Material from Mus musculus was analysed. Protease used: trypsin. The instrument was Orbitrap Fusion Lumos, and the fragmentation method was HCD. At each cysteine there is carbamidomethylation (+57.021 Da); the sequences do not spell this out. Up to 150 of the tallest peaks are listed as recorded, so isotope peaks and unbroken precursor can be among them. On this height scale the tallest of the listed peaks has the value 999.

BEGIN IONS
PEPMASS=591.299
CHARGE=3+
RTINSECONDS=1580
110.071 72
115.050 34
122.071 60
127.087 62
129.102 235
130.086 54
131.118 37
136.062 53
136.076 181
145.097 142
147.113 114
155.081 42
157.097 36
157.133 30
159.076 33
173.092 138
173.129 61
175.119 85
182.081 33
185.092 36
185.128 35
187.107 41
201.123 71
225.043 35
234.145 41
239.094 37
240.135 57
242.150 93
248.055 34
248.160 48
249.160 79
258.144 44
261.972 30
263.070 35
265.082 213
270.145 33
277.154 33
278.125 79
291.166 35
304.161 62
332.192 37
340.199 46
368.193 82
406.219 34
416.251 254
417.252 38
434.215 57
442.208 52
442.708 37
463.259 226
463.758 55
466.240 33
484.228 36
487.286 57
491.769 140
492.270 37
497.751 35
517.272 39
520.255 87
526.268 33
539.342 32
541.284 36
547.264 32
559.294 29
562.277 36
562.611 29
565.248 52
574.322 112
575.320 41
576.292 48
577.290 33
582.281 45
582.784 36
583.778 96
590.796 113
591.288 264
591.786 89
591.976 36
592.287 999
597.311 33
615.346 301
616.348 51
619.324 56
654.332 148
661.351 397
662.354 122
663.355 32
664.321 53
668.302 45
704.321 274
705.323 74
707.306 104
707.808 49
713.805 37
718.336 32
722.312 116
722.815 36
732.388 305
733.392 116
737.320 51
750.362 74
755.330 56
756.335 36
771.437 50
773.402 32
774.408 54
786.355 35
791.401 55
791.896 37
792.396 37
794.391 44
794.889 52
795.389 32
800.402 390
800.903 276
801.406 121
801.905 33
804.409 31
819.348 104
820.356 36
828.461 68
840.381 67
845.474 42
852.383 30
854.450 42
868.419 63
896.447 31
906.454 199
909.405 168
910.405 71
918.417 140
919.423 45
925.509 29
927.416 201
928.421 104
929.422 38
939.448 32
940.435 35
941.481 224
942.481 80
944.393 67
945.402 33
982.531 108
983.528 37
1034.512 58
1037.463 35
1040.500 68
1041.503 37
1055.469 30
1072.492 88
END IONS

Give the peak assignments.
147.113 -> y1; 248.160 -> y2; 416.251 -> y4; 487.286 -> y5; 574.322 -> y6; 661.351 -> y7; 732.388 -> y8; 845.474 -> y9; 800.402 -> y16^2; 173.092 -> b2; 270.145 -> b3; 840.381 -> b8; 927.416 -> b9; 1040.500 -> b10; 129.102 -> y1-H2O; 130.086 -> y1-NH3; 791.401 -> y16-H2O^2; 155.081 -> b2-H2O; 909.405 -> b9-H2O; 547.264 -> b11-H2O^2; 145.097 -> a2; 242.150 -> a3; 240.135 -> int(APA); 466.240 -> int(PRPD); 668.302 -> int(PRPDSN[Deamidated]); 417.252 -> y4 isotope; 575.320 -> y6 isotope; 662.354 -> y7 isotope; 663.355 -> y7 2nd isotope; 733.392 -> y8 isotope; 791.896 -> y16-H2O^2 isotope; 792.396 -> y16-H2O^2 2nd isotope; 800.903 -> y16^2 isotope; 801.406 -> y16^2 2nd isotope; 801.905 -> y16^2 3rd isotope; 910.405 -> b9-H2O isotope; 928.421 -> b9 isotope; 929.422 -> b9 2nd isotope; 1041.503 -> b10 isotope

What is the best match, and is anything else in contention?
ATPRPDSN[Deamidated]SLASSAPATK (95%)

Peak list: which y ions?
y1, y2, y4, y5, y6, y7, y8, y9 and y16.

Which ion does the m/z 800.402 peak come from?
m/z 800.402: y16^2, the last 16 residues (PRPDSNSLASSAPATK), charge 2+.

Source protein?
Treacle protein (Tcof1, O08784), residues 1065 to 1082.